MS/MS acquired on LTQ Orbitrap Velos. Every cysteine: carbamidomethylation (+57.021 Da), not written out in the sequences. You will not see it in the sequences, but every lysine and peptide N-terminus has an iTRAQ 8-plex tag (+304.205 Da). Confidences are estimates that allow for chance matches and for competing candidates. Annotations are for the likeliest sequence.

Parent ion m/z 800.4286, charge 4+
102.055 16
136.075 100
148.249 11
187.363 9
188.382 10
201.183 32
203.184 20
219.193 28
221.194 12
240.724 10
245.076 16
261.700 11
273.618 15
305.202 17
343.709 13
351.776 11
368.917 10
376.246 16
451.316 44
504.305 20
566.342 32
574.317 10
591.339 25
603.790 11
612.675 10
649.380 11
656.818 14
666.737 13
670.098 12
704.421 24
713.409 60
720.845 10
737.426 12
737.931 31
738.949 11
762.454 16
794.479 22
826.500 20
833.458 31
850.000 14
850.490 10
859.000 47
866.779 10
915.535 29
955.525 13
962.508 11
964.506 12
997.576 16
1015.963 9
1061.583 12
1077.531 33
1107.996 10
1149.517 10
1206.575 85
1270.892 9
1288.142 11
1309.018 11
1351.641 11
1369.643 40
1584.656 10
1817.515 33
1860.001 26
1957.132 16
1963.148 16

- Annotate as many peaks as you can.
  451.32 y1+, 566.34 y2+, 713.41 y3+, 826.50 y4+, 955.53 y5+, 737.93 y7++, 794.48 y8++, 859.00 y9++, 915.54 y10++, 1061.58 y12++, 376.25 b1+, 504.31 b2+, 591.34 b3+, 704.42 b4+, 833.46 b5+, 962.51 b6+, 1077.53 b7+, 1206.58 b8+, 1369.64 b9+, 850.00 y9-H2O++, 850.49 y9-NH3++, 574.32 b3-NH3+, 1351.64 b9-H2O+, 245.08 int ED, 649.38 int SKE, 762.45 int ELSK, 102.06 immonium E, 136.08 immonium Y

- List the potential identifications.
  AQSLEEDEYIELSKELFDK (0.99)

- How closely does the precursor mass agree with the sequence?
  Theoretical m/z 800.4351; mass error -8.1 ppm.